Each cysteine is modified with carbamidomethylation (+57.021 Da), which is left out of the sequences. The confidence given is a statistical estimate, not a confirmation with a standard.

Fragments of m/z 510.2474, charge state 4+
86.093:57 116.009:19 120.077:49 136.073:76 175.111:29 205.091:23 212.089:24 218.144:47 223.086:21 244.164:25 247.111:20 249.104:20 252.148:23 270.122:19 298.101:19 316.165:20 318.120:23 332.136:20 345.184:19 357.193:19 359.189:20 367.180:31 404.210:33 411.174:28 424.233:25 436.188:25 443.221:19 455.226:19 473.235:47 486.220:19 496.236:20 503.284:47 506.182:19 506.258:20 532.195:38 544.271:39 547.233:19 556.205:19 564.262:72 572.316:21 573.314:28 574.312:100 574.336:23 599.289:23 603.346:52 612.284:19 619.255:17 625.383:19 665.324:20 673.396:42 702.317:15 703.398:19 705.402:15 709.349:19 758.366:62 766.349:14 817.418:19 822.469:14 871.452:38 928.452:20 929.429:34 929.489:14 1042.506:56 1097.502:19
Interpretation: AYCHILLGNYCVAVADAK (90%)
Mass error: -10.1 ppm | Bonds covered: 8 of 17 | Species: Homo sapiens | Residues the ladder does not order: A1-H4, G8-N9, Y10-C11, A15-K18
Fragment matches: 252.15 y5++ | 404.21 y4 | 503.28 y5 | 532.20 b4 | 574.31 y6 | 673.40 y7 | 758.37 b6 | 871.45 b7 | 1042.51 b9

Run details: Biological source: Homo sapiens. Deep one-shot shotgun proteome profiling of a human induced pluripotent stem cell line using a two-meter monolithic silica C18 capillary column without prefractionation. Measurements were done in triplicate to build a customized protein database; there are no experimental groups. Conditions of this sample: strain: induced pluripotent stem cell line 606A1, passage 46; material: cell lysate. Cleaved with trypsin. The instrument in this experiment was TripleTOF 5600.